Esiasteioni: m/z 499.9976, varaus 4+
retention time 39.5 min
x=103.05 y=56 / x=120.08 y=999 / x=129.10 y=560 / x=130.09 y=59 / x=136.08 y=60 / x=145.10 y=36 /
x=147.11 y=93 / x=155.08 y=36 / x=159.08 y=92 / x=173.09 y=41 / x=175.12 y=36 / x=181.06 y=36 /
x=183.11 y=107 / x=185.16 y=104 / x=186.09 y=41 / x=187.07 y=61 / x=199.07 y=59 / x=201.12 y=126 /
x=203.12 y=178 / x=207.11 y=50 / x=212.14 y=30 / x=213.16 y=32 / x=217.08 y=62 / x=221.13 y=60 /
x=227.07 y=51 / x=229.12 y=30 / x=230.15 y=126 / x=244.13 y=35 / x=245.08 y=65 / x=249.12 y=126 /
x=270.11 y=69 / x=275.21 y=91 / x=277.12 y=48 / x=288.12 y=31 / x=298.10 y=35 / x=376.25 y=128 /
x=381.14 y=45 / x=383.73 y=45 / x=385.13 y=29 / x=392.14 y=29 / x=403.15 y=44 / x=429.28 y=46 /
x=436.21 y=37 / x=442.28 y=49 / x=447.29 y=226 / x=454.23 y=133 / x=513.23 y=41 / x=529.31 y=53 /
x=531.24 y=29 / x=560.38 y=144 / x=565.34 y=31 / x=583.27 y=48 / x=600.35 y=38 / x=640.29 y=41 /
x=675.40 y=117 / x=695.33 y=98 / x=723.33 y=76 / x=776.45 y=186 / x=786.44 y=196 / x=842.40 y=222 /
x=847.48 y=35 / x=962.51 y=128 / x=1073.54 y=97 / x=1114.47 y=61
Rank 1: EVKDEGTFEDATDIATKK, 0.99
Modified residues: none
Molecular formula: C85H137N21O34
Calculated mass: 1995.9637 Da
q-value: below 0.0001
Precursor neutral mass: 1995.961 Da
Residues whose order the peaks leave open: E1-V2, K3-E9
Peak annotations:
x=103.05 y=56 "unassigned" / x=120.08 y=999 "imm. F" / x=129.10 y=560 "y1-H2O+" / x=130.09 y=59 "y1-NH3+" / x=136.08 y=60 "unassigned" / x=145.10 y=36 "internal AT-CO" /
x=147.11 y=93 "y1+" / x=155.08 y=36 "internal AT-H2O" / x=159.08 y=92 "internal GT" / x=173.09 y=41 "internal AT" / x=175.12 y=36 "unassigned" / x=181.06 y=36 "unassigned" /
x=183.11 y=107 "unassigned" / x=185.16 y=104 "unassigned" / x=186.09 y=41 "unassigned" / x=187.07 y=61 "internal EG" / x=199.07 y=59 "internal TD-H2O" / x=201.12 y=126 "a2+" /
x=203.12 y=178 "unassigned" / x=207.11 y=50 "unassigned" / x=212.14 y=30 "internal TK-H2O" / x=213.16 y=32 "unassigned" / x=217.08 y=62 "internal TD" / x=221.13 y=60 "internal TF-CO" /
x=227.07 y=51 "internal DE-H2O" / x=229.12 y=30 "b2+" / x=230.15 y=126 "internal TK" / x=244.13 y=35 "internal KD" / x=245.08 y=65 "internal DE" / x=249.12 y=126 "internal TF" /
x=270.11 y=69 "internal EGT-H2O" / x=275.21 y=91 "y2+" / x=277.12 y=48 "internal FE" / x=288.12 y=31 "internal EGT" / x=298.10 y=35 "unassigned" / x=376.25 y=128 "y3+" /
x=381.14 y=45 "unassigned" / x=383.73 y=45 "unassigned" / x=385.13 y=29 "unassigned" / x=392.14 y=29 "internal FED" / x=403.15 y=44 "internal DEGT" / x=429.28 y=46 "y4-H2O+" /
x=436.21 y=37 "unassigned" / x=442.28 y=49 "unassigned" / x=447.29 y=226 "y4+" / x=454.23 y=133 "b4-H2O+" / x=513.23 y=41 "unassigned" / x=529.31 y=53 "unassigned" /
x=531.24 y=29 "unassigned" / x=560.38 y=144 "y5+" / x=565.34 y=31 "unassigned" / x=583.27 y=48 "b5-H2O+" / x=600.35 y=38 "unassigned" / x=640.29 y=41 "b6-H2O+" /
x=675.40 y=117 "y6+" / x=695.33 y=98 "unassigned" / x=723.33 y=76 "unassigned" / x=776.45 y=186 "y7+" / x=786.44 y=196 "unassigned" / x=842.40 y=222 "unassigned" /
x=847.48 y=35 "y8+" / x=962.51 y=128 "y9+" / x=1073.54 y=97 "y10-H2O+" / x=1114.47 y=61 "unassigned"

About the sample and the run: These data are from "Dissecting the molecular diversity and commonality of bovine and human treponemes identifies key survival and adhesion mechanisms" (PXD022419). The sample: material: cell pellet. Proteolysis: trypsin. Spectrometer: Q Exactive.